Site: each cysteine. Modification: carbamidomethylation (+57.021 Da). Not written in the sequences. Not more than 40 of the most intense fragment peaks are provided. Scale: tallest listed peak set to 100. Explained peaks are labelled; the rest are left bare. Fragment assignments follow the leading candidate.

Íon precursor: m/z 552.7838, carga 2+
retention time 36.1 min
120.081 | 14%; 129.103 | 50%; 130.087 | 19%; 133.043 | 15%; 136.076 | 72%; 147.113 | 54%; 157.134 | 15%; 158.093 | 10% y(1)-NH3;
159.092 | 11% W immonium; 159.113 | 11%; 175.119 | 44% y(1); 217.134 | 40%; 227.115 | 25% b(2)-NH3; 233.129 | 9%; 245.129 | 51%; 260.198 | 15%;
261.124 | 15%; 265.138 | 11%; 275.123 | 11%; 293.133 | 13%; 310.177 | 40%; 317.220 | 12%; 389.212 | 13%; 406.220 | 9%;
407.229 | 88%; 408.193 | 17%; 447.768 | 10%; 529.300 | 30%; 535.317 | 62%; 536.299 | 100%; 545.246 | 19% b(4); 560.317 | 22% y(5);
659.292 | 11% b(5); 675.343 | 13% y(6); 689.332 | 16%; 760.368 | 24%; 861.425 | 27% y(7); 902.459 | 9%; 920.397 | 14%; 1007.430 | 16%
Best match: SRWDNVTAR (near certain)
Calculated monoisotopic mass: 1103.5472 Da
Share of listed intensity explained: 17%
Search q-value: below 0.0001
Observed mass: 1103.553 Da

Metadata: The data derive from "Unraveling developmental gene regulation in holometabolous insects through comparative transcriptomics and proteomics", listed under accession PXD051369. Sample: Bombyx mori. Sample conditions: material: whole animal; time: pupa, day 3 post-pupation; stage: pupa. Digestion was done with trypsin. Setup: Orbitrap Exploris 480, HCD.